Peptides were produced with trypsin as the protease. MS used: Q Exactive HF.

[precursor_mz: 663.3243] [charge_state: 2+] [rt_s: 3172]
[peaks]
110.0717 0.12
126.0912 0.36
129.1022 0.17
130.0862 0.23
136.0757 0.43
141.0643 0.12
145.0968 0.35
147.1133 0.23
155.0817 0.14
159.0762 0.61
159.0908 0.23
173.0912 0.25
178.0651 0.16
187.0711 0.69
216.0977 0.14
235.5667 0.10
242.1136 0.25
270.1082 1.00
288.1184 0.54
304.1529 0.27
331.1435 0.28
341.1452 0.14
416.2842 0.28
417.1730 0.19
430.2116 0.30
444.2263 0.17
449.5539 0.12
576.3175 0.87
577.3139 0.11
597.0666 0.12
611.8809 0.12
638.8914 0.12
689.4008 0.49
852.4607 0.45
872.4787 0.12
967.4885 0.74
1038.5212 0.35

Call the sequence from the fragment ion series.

Given a precursor m/z of 663.3243 and a charge of 2+, the neutral mass equals 1324.634 Da.

y series, reading in from the C-terminus, initial value water plus a proton (19.018):
y1 147.1133: +128.0955 = K
y3 416.2842: +269.1709 = tentatively L/I + R, order unknown
y4 576.3175: +160.0333 = C(+57.02)
y5 689.4008: +113.0833 = L/I
y6 852.4607: +163.0599 = Y
y7 967.4885: +115.0278 = D
y8 1038.5212: +71.0327 = A
Gap between the last y ion and the whole peptide (MH+): 287.12 = tentatively T + W, order unknown

b ions in order from the N-terminus, measured from a proton (1.007):
b 187.0711: +186.0638 = tentatively W, or A + D, or E + G, order unknown
b 288.1184: +101.0473 = T

These steps get as far as [186.0638]TADYLC[Carbamidomethyl][269.1709]K, leaving the gaps open. Read L as L or I.

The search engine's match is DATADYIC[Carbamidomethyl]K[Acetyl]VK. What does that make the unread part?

Gap 186.0638 -> DA (186.064)
Gap 269.1709 -> K[Acetyl]V (269.174)
Whole peptide: calculated 1324.633 Da, measured 1324.634.

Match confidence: secure, 99%
Fragment annotation: Imm-K(ac)-NH3 126.0912, y1-H2O 129.1022, y1-NH3 130.0862, Imm-Y 136.0757, int(AT-CO) 145.0968, y1 147.1133, int(AT-H2O) 155.0817, a2 159.0762, int(AT) 173.0912, b2 187.0711, b3-H2O 270.1082, b3 288.1184, int(C[Carbamidomethyl]K[Acetyl]) 331.1435, b4-H2O 341.1452, y3 416.2842, int(C[Carbamidomethyl]K[Acetyl]V) 430.2116, int(IC[Carbamidomethyl]K[Acetyl]) 444.2263, y4 576.3175, y5 689.4008, y6 852.4607, y7 967.4885, y8 1038.5212